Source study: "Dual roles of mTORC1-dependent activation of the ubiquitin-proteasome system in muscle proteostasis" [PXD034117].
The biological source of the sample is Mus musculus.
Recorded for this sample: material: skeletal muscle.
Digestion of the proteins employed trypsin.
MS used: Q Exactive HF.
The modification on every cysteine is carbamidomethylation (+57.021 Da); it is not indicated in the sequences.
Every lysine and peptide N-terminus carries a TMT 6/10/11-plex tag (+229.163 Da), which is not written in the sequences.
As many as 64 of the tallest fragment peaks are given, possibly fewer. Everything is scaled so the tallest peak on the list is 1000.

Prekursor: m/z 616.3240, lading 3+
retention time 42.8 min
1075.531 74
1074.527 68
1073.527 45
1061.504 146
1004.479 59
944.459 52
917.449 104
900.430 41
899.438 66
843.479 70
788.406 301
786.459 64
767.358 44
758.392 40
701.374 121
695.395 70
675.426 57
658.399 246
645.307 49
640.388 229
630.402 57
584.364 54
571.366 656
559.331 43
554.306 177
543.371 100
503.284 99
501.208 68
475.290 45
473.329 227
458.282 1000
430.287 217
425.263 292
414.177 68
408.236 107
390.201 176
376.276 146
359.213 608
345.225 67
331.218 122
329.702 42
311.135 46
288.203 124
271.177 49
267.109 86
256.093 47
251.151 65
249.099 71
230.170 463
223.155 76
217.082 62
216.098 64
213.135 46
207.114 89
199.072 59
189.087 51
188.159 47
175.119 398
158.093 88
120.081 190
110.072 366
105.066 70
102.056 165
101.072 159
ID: EVLSQGSESFEHIR, probability 99%
PTMs: only the fixed ones | Monoisotopic mass: 1845.9424 Da | Mass error: +4.2 ppm | Intensity explained: 82% | Cleavages seen: 13 of 13 | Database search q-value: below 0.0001 | Taxon: Mus musculus
Labelled peaks:
1075.531 74 = none
1074.527 68 = none
1073.527 45 = none
1061.504 146 = y9
1004.479 59 = y8
944.459 52 = none
917.449 104 = y7
900.430 41 = y7-NH3
899.438 66 = y7-H2O
843.479 70 = b6
788.406 301 = y6
786.459 64 = b5
767.358 44 = none
758.392 40 = none
701.374 121 = y5
695.395 70 = none
675.426 57 = none
658.399 246 = b4
645.307 49 = none
640.388 229 = b4-H2O
630.402 57 = a4
584.364 54 = none
571.366 656 = b3
559.331 43 = none
554.306 177 = y4
543.371 100 = a3
503.284 99 = none
501.208 68 = internal-SFEH
475.290 45 = none
473.329 227 = none
458.282 1000 = b2
430.287 217 = a2
425.263 292 = y3
414.177 68 = internal-FEH
408.236 107 = y3-NH3
390.201 176 = none
376.276 146 = none
359.213 608 = b1
345.225 67 = none
331.218 122 = a1
329.702 42 = none
311.135 46 = none
288.203 124 = y2
271.177 49 = y2-NH3
267.109 86 = internal-EH
256.093 47 = none
251.151 65 = internal-HI
249.099 71 = internal-EH-H2O
230.170 463 = cleaved tag
223.155 76 = internal-HI-CO
217.082 62 = internal-SE
216.098 64 = internal-SQ
213.135 46 = y3++
207.114 89 = none
199.072 59 = internal-SE-H2O
189.087 51 = internal-SE-CO
188.159 47 = none
175.119 398 = y1
158.093 88 = y1-NH3
120.081 190 = immonium F
110.072 366 = immonium H
105.066 70 = none
102.056 165 = immonium E
101.072 159 = immonium Q